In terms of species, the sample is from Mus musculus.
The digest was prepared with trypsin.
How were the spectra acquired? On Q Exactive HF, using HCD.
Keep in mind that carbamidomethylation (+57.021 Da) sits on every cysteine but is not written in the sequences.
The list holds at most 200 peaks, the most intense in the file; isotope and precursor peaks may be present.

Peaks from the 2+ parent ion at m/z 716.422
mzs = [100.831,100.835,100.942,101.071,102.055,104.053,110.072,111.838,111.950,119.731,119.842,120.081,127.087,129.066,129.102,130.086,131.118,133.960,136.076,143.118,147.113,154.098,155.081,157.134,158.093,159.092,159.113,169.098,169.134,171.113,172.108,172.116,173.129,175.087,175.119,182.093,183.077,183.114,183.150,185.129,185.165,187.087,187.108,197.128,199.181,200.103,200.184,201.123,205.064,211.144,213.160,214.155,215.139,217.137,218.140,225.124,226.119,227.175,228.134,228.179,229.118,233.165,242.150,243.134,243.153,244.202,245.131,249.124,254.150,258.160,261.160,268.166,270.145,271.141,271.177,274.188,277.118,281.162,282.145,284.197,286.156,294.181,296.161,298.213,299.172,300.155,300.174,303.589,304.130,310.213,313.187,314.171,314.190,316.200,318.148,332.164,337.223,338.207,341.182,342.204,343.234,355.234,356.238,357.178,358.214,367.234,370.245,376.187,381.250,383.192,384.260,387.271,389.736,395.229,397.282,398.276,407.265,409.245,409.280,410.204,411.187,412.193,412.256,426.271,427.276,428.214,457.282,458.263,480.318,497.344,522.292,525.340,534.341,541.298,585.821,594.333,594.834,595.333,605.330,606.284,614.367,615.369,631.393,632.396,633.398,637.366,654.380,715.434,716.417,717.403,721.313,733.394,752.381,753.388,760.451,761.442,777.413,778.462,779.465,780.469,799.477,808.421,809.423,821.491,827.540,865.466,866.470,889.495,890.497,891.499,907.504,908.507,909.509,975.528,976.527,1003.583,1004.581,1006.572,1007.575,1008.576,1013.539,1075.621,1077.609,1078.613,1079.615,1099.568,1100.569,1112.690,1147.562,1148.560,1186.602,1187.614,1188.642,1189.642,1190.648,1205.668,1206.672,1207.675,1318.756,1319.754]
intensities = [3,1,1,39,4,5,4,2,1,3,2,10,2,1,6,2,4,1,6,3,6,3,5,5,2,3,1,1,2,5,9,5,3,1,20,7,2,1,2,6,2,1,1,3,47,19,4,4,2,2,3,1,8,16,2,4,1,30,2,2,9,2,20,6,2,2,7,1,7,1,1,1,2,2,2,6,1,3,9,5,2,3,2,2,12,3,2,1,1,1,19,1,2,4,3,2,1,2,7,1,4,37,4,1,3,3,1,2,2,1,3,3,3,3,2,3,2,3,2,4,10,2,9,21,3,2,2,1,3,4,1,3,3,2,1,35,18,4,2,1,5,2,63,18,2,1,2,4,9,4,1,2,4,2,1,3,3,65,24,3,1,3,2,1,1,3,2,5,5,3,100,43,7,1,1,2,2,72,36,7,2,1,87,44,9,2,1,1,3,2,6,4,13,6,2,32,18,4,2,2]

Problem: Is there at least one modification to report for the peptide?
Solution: The answer is no.

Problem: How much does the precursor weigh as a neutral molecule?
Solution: Multiplying (m/z − 1.00728) by 2 gives a neutral mass of 1430.829 Da.

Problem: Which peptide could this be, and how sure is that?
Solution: ILQAVEFPFLVR
Certainty: 99%

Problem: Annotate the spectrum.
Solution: 175.119: y(1), 274.188: y(2), 387.271: y(3), 534.341: y(4), 631.393: y(5), 778.462: y(6), 389.736: y(6) 2+, 907.504: y(7), 1006.572: y(8), 1077.609: y(9), 1205.668: y(10), 1318.756: y(11), 227.175: b(2), 355.234: b(3), 426.271: b(4), 525.340: b(5), 654.380: b(6), 158.093: y(1)-NH3, 370.245: y(3)-NH3, 614.367: y(5)-NH3, 761.442: y(6)-NH3, 889.495: y(7)-H2O, 1188.642: y(10)-NH3, 594.333: y(10)-H2O 2+, 337.223: b(3)-H2O, 338.207: b(3)-NH3, 409.245: b(4)-NH3, 199.181: a(2), 398.276: a(4), 497.344: a(5), 716.417: parent 2+, 143.118: int AV-CO, 171.113: int AV, 172.108: int QA-CO, 185.165: int LV-CO, 200.103: int QA, 201.123: int VE-CO, 213.160: int LV, 214.155: int LQ-CO, 229.118: int VE, 233.165: int FL-CO, 242.150: int LQ, 249.124: int EF-CO, 261.160: int FL, 277.118: int EF, 282.145: int AVE-H2O, 299.172: int QAV, 300.155: int AVE, 313.187: int LQA, 358.214: int PFL, 376.187: int VEF, 412.256: int LQAV, 428.214: int QAVE, 457.282: int PFLV, 101.071: imm(Q), 102.055: imm(E), 120.081: imm(F), 200.184: a(2) 13C, 228.179: b(2) 13C, 243.153: int LQ 13C, 300.174: int QAV 13C, 314.190: int LQA 13C, 356.238: b(3) 13C, 427.276: b(4) 13C, 594.834: y(10)-H2O 2+ 13C, 595.333: y(10)-H2O 2+ 13C2, 615.369: y(5)-NH3 13C, 632.396: y(5) 13C, 633.398: y(5) 13C2, 779.465: y(6) 13C, 780.469: y(6) 13C2, 890.497: y(7)-H2O 13C, 891.499: y(7)-H2O 13C2, 908.507: y(7) 13C, 909.509: y(7) 13C2, 1007.575: y(8) 13C, 1008.576: y(8) 13C2, 1078.613: y(9) 13C, 1079.615: y(9) 13C2, 1189.642: y(10)-NH3 13C, 1190.648: y(10)-NH3 13C2, 1206.672: y(10) 13C, 1207.675: y(10) 13C2, 1319.754: y(11) 13C
Likely interfering peptide: MLSSFLTEDLFK (2+, m/z 715.87): 147.113: y(1), 245.131: b(2), 294.181: y(2), 332.164: b(3), 407.265: y(3), 522.292: y(4), 752.381: y(6), 865.466: y(7), 1099.568: y(9), 1186.602: y(10)